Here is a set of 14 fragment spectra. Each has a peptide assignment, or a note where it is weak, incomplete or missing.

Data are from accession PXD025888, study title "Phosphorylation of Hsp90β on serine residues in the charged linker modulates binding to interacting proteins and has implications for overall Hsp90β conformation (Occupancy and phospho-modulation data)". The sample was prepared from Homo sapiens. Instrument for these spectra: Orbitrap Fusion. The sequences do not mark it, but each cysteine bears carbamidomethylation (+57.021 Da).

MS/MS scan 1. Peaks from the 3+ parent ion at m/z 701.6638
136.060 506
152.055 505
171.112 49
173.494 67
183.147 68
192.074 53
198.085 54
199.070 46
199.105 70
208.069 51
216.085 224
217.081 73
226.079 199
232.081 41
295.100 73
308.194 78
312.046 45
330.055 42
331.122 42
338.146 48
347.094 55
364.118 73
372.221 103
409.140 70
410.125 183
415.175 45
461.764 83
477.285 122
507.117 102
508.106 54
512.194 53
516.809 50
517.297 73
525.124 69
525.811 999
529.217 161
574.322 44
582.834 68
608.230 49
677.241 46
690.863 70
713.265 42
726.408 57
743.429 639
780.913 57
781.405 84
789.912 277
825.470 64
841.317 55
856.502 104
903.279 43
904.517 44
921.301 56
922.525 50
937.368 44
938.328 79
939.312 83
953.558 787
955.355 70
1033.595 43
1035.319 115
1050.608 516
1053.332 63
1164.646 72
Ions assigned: no assignments
Peptide call: none found

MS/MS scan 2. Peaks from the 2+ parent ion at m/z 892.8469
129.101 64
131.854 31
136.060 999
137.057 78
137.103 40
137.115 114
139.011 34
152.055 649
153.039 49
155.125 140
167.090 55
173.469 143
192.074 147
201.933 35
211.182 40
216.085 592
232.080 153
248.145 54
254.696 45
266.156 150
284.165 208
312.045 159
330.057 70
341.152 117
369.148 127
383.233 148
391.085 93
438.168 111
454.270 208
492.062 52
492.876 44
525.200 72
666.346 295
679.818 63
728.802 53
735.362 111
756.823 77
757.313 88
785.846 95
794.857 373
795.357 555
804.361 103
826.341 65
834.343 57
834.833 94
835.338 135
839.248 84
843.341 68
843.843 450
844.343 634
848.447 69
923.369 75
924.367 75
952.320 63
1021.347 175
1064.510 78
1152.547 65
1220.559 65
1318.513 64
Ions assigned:
- prec-H3PO4²⁺ 13C, 844.343
- prec-H3PO4²⁺, 843.843
- y(6), 666.346
- y(2), 284.165
- y(4), 454.270
- b(10)-H3PO4, 1021.347
- y(2)-H2O, 266.156
- y(3), 383.233
- y(1), 155.125
- b(4), 369.148
- a(4), 341.152
- y(1)-H2O, 137.115
- b(5)-H3PO4, 438.168
- y(7)-H3PO4, 735.362
- y(14)-H3PO4²⁺ 13C, 757.313
- b(8), 839.248
- y(10)-H3PO4, 1064.510
- y(14)-H3PO4²⁺, 756.823
- b(6)-H3PO4, 525.200
- y(8)-H3PO4, 848.447
- b(9), 952.320
Peptide call: SSGHS(+79.97)SSELS(+79.97)PDAVEK(+8.01)
Confidence in the match: 65%
Next best: SSGHSS(+79.97)SELS(+79.97)PDAVEK(+8.01) [30%]
Same sequence; the site is what is uncertain.

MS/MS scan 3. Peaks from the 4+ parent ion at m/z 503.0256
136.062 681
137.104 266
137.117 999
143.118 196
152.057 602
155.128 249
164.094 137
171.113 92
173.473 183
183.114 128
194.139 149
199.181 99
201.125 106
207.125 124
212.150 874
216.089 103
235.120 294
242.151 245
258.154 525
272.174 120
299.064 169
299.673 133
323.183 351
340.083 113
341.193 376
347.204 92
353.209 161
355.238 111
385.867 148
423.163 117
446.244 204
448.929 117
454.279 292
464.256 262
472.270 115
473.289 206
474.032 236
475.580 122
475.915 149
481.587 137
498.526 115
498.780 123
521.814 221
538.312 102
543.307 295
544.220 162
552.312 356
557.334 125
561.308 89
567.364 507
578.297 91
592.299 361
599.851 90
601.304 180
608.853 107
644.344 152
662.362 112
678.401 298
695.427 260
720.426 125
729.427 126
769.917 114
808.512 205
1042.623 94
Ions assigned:
- y(1)-H2O, 137.117
- y(2), 212.150
- y(5), 567.364
- y(3), 341.193
- b(10)-H2O²⁺, 592.299
- b(10)-H3PO4²⁺, 552.312
- y(3)-H2O, 323.183
- y(6)-NH3, 678.401
- int. PH, 235.120
- y(4), 454.279
- b(4)-H3PO4, 464.256
- y(6), 695.427
- y(1), 155.128
- int. LQ, 242.151
- y(9)²⁺, 521.814
- y(8)²⁺, 473.289
- y(7), 808.512
- b(10)²⁺, 601.304
- b(4)-H2O, 544.220
- y(2)-H2O, 194.139
- b(12)³⁺, 481.587
- b(13)-H3PO4²⁺, 729.427
- y(10)²⁺, 557.334
- int. PH-CO, 207.125
- prec-NH3⁴⁺, 498.780
- prec-H2O⁴⁺, 498.526
- b(6)-H3PO4, 662.362
- int. LQL, 355.238
- b(11)-H3PO4²⁺, 608.853
- a(2), 201.125
- y(9), 1042.623
- b(5)-H3PO4, 561.308
Peptide call: EVR(+10.01)S(+79.97)PTK(+8.01)APHLQLIEGK(+8.01)
Confidence in the match: 98%

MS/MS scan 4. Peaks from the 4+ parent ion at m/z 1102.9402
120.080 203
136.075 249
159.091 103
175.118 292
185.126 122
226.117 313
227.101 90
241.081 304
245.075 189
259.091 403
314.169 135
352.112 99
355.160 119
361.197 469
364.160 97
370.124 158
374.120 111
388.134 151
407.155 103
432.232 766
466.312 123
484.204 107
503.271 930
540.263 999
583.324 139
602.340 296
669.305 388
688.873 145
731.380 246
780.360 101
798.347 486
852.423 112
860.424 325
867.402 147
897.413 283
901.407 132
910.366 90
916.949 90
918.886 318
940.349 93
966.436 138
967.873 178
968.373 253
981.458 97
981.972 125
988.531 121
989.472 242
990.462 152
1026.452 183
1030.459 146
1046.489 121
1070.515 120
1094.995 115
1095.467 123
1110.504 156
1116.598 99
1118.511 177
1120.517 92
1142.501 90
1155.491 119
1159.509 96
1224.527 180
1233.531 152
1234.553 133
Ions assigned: no assignments
Peptide call: unknown

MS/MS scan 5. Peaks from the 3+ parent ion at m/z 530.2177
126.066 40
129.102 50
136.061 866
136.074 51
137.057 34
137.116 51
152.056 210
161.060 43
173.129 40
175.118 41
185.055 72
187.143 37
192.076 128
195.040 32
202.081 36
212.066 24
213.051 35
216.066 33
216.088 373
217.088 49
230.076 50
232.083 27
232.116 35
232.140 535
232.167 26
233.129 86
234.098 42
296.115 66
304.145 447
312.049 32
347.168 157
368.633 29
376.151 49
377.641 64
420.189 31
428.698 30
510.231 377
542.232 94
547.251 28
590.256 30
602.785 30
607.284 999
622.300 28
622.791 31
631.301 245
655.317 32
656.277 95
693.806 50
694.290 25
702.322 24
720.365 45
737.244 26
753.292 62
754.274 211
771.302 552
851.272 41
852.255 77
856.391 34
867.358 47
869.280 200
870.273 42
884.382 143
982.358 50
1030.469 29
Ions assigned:
- y(5), 607.284
- b(8)-H3PO4, 771.302
- y(2), 232.140
- y(5)²⁺, 304.145
- y(4), 510.231
- y(12)-H3PO4²⁺, 631.301
- b(8), 869.280
- y(3), 347.168
- b(9)-H3PO4, 884.382
- b(7)-H3PO4, 656.277
- b(8)-NH3, 852.255
- immonium Y, 136.074
- b(2), 230.076
- b(9), 982.358
- int. PYD, 376.151
- y(6), 720.365
- b(8) 13C, 870.273
- b(8)-H2O, 851.272
- y(1), 175.118
- a(2), 202.081
- b(2)-NH3, 213.051
- y(11)-H3PO4²⁺, 602.785
- y(5)-NH3, 590.256
- b(2)-H2O, 212.066
Peptide call: DNGS(+79.97)RSGDLPYDGR
Confidence in the match: 65%
Next best: DNGSRS(+79.97)GDLPYDGR [35%]
Same sequence; the site is what is uncertain.

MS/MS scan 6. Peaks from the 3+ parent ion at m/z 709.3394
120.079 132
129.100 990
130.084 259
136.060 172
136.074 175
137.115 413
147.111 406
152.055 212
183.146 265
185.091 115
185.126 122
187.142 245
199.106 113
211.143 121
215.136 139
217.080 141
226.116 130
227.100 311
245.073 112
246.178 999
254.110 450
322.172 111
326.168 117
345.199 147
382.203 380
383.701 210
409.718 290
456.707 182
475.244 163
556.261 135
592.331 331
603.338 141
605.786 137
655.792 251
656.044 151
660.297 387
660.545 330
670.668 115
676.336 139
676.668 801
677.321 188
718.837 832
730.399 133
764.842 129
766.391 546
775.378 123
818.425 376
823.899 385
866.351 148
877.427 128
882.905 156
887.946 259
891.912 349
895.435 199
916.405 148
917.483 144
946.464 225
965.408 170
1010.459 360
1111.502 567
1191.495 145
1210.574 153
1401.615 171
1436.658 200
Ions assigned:
- y(2), 246.178
- y(1)-H2O, 129.100
- y(12)²⁺, 718.837
- prec-H3PO4³⁺, 676.668
- y(9), 1111.502
- y(6), 766.391
- b(3)-H3PO4, 254.110
- y(1), 147.111
- y(14)²⁺, 823.899
- b(4)-H3PO4, 382.203
- b(8)-H3PO4, 818.425
- y(8), 1010.459
- b(16)-H3PO4²⁺, 891.912
- b(6)-H3PO4, 592.331
- int. PE, 227.100
- b(8)-H3PO4²⁺, 409.718
- int. PL-CO, 183.146
- y(1)-NH3, 130.084
- y(15)²⁺, 887.946
- y(6)²⁺, 383.701
- y(12), 1436.658
- y(7), 895.435
- immonium Y, 136.074
- y(4), 475.244
- y(10), 1210.574
- b(8), 916.405
- b(7)-H3PO4²⁺, 345.199
- b(9)-H3PO4, 917.483
- int. TD, 217.080
- y(5), 603.338
- y(10)²⁺, 605.786
- y(9)²⁺, 556.261
- y(7)-H2O, 877.427
- y(13)²⁺, 775.378
- int. PL, 211.143
- int. PEV, 326.168
- int. PS, 185.091
- int. PE-CO, 199.106
- int. DE, 245.073
Peptide call: S(+79.97)PSKPLPEVTDEYKNDVK
Confidence in the match: 65%
Next best: SPS(+79.97)KPLPEVTDEYKNDVK [35%]
Same sequence; the site is what is uncertain.

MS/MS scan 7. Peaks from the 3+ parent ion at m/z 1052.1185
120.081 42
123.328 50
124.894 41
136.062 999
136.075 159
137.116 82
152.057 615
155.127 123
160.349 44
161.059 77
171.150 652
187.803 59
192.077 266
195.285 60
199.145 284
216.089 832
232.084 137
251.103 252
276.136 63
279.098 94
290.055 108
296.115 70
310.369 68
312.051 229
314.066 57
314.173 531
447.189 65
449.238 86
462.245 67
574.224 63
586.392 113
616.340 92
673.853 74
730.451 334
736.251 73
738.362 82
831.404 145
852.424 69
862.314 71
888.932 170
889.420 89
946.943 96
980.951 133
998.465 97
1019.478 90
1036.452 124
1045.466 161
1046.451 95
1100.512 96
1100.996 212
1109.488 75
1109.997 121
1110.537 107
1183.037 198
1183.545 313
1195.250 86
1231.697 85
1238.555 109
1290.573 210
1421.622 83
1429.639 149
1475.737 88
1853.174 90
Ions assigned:
- a(2), 171.150
- b(3), 314.173
- y(7), 730.451
- y(21)-H3PO4²⁺ 13C, 1183.545
- b(2), 199.145
- y(23)-H3PO4²⁺, 1290.573
- y(21)-H3PO4²⁺, 1183.037
- y(16)²⁺, 888.932
- y(19)-H3PO4²⁺, 1045.466
- immonium Y, 136.075
- y(25)-H3PO4²⁺, 1429.639
- y(15)²⁺, 831.404
- y(18)-H3PO4²⁺, 980.951
- y(1), 155.127
- y(20)-H3PO4²⁺ 13C, 1109.997
- y(5), 586.392
- prec-NH3³⁺, 1046.451
- y(11)²⁺, 616.340
- prec-H3PO4³⁺, 1019.478
- y(16)²⁺ 13C, 889.420
- y(13), 1475.737
- y(13)²⁺, 738.362
- y(1)-H2O, 137.116
- y(20)-H3PO4²⁺, 1109.488
- y(12)²⁺, 673.853
- immonium F, 120.081
Peptide call: VVDYSQFQES(+79.97)DDADEDYGR(+10.01)DSGPPTK(+8.01)K(+8.01)
Confidence in the match: 99%

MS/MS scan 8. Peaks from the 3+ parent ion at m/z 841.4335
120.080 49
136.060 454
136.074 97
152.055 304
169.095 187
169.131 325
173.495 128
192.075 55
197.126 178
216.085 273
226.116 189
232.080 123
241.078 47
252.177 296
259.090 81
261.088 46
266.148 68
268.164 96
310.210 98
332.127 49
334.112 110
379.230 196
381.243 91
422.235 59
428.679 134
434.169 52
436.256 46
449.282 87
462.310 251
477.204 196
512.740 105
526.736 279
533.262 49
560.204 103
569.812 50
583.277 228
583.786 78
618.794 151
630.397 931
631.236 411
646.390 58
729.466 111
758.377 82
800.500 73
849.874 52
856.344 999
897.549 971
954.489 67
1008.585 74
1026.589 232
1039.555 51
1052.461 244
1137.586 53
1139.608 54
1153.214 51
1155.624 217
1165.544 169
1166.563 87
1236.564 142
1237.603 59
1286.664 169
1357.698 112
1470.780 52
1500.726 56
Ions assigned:
- b(7), 856.344
- y(9), 897.549
- y(6), 630.397
- b(5), 631.236
- int. PV-CO, 169.131
- y(2), 252.177
- b(9)²⁺, 526.736
- b(3)²⁺, 216.085
- y(4), 462.310
- b(9), 1052.461
- y(10), 1026.589
- b(10)²⁺, 583.277
- y(11), 1155.624
- int. PAPL, 379.230
- b(8)²⁺, 477.204
- int. PQ, 226.116
- int. AP, 169.095
- int. PV, 197.126
- b(10), 1165.544
- y(12), 1286.664
- b(11)²⁺, 618.794
- b(11), 1236.564
- b(7)²⁺, 428.679
- y(13), 1357.698
- y(7), 729.466
- b(2), 334.112
- b(4), 560.204
- int. PVI, 310.210
- int. PAV, 268.164
- int. PVIA, 381.243
- b(10) 13C, 1166.563
- y(9)²⁺, 449.282
- b(7)-H3PO4, 758.377
- int. EE, 259.090
- b(10)²⁺ 13C, 583.786
- y(10)-H2O, 1008.585
- y(8), 800.500
- int. PAP, 266.148
- b(9)-H3PO4, 954.489
- int. PQPV, 422.235
- y(14), 1470.780
- b(11)-H3PO4²⁺, 569.812
- b(5)-H3PO4, 533.262
- int. AME, 332.127
- int. EE-H2O, 241.078
- int. PAVPA, 436.256
- int. ME, 261.088
Peptide call: R(+10.01)S(+79.97)PEAPQPVIAMEEPAVPAPLPK(+8.01)
Confidence in the match: 99%

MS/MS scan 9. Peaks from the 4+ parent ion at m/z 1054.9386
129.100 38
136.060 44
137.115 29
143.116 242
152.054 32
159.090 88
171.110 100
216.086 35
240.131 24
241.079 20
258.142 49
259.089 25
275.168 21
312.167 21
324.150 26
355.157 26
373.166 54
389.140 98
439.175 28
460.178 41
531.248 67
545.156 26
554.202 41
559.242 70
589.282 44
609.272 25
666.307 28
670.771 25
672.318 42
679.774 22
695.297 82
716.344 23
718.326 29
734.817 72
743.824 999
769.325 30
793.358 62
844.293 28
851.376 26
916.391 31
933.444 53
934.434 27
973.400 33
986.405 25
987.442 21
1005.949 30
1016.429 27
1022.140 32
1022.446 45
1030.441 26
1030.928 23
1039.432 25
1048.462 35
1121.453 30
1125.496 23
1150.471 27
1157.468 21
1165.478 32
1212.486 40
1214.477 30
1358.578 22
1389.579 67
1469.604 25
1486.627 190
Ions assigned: no assignments
Peptide call: unknown

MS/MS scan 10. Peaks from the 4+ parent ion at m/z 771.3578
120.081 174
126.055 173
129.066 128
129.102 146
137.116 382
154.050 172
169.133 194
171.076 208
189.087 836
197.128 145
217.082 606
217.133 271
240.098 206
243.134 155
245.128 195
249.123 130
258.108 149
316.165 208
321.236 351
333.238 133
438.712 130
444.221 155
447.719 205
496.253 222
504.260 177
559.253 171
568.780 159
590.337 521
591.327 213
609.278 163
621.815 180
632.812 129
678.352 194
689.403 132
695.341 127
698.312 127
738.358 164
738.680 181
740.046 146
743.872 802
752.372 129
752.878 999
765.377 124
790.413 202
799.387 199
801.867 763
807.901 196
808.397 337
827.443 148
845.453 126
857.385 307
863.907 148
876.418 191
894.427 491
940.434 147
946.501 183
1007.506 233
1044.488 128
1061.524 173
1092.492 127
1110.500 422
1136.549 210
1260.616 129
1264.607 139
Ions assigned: no assignments
Peptide call: unknown

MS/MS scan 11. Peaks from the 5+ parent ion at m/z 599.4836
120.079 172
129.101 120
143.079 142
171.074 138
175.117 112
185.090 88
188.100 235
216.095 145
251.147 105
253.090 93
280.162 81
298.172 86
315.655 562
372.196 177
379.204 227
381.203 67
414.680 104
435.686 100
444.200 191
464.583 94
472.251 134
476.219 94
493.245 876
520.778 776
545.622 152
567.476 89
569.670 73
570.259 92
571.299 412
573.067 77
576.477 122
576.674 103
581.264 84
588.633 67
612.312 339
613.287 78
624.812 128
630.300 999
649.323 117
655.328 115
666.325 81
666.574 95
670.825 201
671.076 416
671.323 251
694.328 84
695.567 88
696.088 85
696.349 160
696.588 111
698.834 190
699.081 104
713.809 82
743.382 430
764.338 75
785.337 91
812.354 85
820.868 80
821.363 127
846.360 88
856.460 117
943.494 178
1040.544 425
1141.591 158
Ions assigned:
- y(5), 630.300
- y(4), 493.245
- y(9)²⁺, 520.778
- y(5)²⁺, 315.655
- y(6), 743.382
- y(9), 1040.544
- y(10)²⁺, 571.299
- y(16)³⁺, 612.312
- a(2), 188.100
- y(3), 379.204
- int. AEKD, 444.200
- y(8), 943.494
- y(6)²⁺, 372.196
- immonium F, 120.079
- y(10), 1141.591
- y(14)³⁺, 545.622
- b(2), 216.095
- y(8)²⁺, 472.251
- b(14)-H3PO4²⁺, 821.363
- y(7), 856.460
- y(17)³⁺, 655.328
- y(1), 175.117
- int. HI, 251.147
- y(24)⁵⁺, 576.674
- y(12)³⁺, 464.583
- y(4)-NH3, 476.219
- int. DH, 253.090
- b(5)-NH3, 570.259
- b(7)-H3PO4, 785.337
- int. PS, 185.090
- int. PSL, 298.172
- int. PSL-H2O, 280.162
- y(10)³⁺, 381.203
- y(15)³⁺, 588.633
Peptide call: NTSRQES(+79.97)FEAEKDHITPSLLHNGFR
Confidence in the match: 50%
Next best: NTS(+79.97)RQESFEAEKDHITPSLLHNGFR [45%]
Same sequence; the site is what is uncertain.

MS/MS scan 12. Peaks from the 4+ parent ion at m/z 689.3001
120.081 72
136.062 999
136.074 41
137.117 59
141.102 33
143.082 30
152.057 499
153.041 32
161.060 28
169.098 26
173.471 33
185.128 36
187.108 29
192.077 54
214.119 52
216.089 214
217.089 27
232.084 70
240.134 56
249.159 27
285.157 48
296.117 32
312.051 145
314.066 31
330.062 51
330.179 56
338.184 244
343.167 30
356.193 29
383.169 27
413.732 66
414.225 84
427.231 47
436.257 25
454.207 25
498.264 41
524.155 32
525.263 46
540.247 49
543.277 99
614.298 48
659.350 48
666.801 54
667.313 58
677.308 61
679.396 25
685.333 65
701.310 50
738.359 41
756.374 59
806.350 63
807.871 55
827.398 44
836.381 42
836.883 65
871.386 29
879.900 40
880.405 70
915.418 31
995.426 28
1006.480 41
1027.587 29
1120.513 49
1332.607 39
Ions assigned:
- y(2), 338.184
- y(17)-H3PO4²⁺ 13C, 880.405
- b(10), 685.333
- y(16)-H3PO4²⁺ 13C, 836.883
- y(6), 806.350
- y(5), 677.308
- b(11), 756.374
- b(10)-H2O, 667.313
- y(15)-H3PO4²⁺, 807.871
- y(11)²⁺, 666.801
- int. AAA, 214.119
- y(12)-H3PO4²⁺, 701.310
- y(9), 1120.513
- y(4), 540.247
- int. AAAA, 285.157
- b(9), 614.298
- b(12), 827.398
- y(16)-H3PO4²⁺, 836.381
- b(11)-H2O, 738.359
- immonium Y, 136.074
- y(8), 1006.480
- y(17)-H3PO4²⁺, 879.900
- y(11), 1332.607
- y(18)-H3PO4²⁺, 915.418
- b(6)-H2O, 383.169
- b(7)-H2O, 454.207
Peptide call: GGGSAAAAAAAAASGGGVS(+79.97)PDNSIEHSDYR
Confidence in the match: 99%

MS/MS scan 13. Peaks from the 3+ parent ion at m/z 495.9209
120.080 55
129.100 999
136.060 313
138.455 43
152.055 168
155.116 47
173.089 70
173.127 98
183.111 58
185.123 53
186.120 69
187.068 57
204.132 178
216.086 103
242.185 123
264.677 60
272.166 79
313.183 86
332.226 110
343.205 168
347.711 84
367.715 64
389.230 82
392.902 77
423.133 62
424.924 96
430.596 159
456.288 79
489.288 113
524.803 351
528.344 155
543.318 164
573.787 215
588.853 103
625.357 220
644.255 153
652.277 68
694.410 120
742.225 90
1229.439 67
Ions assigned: no assignments
Peptide call: unassigned

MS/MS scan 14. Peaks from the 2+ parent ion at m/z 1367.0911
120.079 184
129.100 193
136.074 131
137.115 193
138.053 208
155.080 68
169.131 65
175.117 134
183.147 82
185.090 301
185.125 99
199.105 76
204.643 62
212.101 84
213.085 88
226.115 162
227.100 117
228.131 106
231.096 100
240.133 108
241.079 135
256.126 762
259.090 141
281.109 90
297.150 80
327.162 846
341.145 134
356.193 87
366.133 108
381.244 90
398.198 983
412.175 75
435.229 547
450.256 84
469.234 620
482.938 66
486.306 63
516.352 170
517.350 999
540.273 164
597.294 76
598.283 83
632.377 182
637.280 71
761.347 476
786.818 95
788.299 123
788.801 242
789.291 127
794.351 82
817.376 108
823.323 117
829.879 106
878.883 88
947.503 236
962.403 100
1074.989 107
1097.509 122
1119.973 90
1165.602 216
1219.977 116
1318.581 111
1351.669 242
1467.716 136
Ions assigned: no assignments
Peptide call: no reliable match